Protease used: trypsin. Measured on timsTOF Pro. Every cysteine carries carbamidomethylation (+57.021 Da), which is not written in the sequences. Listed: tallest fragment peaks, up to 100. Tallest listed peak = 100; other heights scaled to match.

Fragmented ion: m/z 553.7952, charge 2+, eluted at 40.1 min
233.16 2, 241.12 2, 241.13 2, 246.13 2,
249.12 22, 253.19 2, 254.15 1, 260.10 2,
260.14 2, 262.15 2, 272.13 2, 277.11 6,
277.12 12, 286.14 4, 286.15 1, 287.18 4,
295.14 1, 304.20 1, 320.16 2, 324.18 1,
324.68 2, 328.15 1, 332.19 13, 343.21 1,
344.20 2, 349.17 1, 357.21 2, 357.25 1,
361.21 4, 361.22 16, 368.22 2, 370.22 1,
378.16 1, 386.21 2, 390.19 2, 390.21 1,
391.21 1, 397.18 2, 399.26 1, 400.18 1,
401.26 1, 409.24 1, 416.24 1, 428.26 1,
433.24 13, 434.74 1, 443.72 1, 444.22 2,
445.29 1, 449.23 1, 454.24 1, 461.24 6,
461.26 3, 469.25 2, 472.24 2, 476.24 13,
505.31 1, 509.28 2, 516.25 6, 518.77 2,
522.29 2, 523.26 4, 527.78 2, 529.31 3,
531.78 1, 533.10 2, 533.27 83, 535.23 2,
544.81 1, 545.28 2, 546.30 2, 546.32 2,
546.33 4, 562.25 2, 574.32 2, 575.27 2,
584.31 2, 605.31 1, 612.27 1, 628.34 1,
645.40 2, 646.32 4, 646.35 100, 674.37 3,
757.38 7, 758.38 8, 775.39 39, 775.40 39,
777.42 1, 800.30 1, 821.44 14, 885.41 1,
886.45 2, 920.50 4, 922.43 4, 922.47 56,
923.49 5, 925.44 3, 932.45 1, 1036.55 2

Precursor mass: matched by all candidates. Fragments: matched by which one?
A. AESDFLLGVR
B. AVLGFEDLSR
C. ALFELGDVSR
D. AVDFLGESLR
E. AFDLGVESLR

Answer: C (ALFELGDVSR).

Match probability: 99%
Ion assignments: {"FE-CO internal": 249.12, "y2": 262.15, "FE internal": 277.12, "LGD internal": 286.14, "a3": 304.20, "b3": 332.19, "y3-H2O": 343.21, "y3-NH3": 344.20, "y3": 361.22, "a4": 433.24, "b4": 461.24, "y4": 476.24, "y5": 533.27, "p-NH3(2+)": 545.28, "b5": 574.32, "y6-H2O": 628.34, "y6": 646.35, "y7-H2O": 757.38, "y7": 775.40, "y8": 922.47}
Probable co-eluting peptide: WVFETSPLK/2 at m/z 553.80, with b2 286.15, y3 357.25, y6 674.37, y7 821.44, y8 920.50